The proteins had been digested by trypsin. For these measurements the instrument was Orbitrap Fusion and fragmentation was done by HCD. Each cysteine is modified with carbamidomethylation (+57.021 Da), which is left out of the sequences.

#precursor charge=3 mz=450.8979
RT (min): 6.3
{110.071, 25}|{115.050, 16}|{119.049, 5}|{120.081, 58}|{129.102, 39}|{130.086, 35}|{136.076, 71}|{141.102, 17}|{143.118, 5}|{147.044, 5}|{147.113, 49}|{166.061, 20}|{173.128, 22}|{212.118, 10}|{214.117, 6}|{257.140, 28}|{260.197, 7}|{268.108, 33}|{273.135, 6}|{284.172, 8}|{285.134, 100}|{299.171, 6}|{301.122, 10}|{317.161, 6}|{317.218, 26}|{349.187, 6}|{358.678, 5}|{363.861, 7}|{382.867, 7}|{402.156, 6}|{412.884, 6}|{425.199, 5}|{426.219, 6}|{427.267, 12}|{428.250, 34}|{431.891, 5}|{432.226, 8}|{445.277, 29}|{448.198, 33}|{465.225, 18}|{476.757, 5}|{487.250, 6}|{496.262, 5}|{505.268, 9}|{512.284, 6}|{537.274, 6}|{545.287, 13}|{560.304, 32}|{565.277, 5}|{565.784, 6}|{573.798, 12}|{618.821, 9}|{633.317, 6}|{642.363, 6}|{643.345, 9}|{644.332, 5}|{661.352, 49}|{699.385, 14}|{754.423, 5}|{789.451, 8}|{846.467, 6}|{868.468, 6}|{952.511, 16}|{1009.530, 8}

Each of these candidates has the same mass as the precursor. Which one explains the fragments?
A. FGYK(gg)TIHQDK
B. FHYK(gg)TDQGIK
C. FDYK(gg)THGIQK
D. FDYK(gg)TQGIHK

Choice B, FHYK(gg)TDQGIK.

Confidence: 0.99
Peak assignments: 285.134 b2, 136.076 imm(Y), 120.081 imm(F), 147.113 y1, 661.352 y6, 129.102 y1-H2O, 130.086 y1-NH3, 428.250 y4-NH3, 448.198 b3, 560.304 y5, 445.277 y4, 257.140 a2, 317.218 y3, 110.071 imm(H), 427.267 y4-H2O, 643.345 y6-H2O, 260.197 y2, 299.171 int. QGI